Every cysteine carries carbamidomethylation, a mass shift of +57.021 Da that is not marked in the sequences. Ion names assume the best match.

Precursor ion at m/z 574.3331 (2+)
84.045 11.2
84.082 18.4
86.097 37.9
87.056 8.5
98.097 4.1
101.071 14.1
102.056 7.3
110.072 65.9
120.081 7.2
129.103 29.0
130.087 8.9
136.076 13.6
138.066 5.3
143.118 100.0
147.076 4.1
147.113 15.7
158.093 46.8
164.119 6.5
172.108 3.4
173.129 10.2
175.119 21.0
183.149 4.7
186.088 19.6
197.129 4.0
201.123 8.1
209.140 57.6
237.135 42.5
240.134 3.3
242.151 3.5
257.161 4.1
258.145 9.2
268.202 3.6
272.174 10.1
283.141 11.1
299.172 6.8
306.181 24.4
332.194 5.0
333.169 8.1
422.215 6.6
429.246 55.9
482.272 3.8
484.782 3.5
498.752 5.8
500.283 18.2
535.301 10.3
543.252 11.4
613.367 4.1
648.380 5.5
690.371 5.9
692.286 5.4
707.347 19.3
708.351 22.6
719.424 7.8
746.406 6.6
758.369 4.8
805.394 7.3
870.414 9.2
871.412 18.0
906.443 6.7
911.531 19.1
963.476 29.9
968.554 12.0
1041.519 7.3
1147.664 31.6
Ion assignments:
  147.113 y1
  332.194 y3
  429.246 y4
  500.283 y5
  613.367 y6
  911.531 y9
  237.135 b2
  422.215 b4
  535.301 b5
  648.380 b6
  719.424 b7
  129.103 y1-18
  130.087 y1-17
  257.161 y2-18
  258.145 y2-17
  333.169 b3-18
  209.140 a2
  1147.664 precursor
  283.141 int(PGQ)
  299.172 int(NAL)
  84.045 Q-17 immonium
  84.082 K-17 immonium
  86.097 L/I immonium
  87.056 N immonium
  101.071 Q immonium
  110.072 H immonium
Interpretation: HVNALIAPGQK 0.99
Formula: C51H86N16O14
Calculated monoisotopic mass: 1146.6509 Da

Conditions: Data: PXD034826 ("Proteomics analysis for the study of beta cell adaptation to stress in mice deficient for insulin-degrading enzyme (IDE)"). Taxonomy: Mus musculus. Experimental condition: strain: NOD; material: pancreatic islets. Enzyme used for proteolysis: trypsin. The mass spectrometer used for acquisition was timsTOF. These are deconvoluted peaks, so an ion of higher charge, the precursor included, can appear at its 1+ m/z.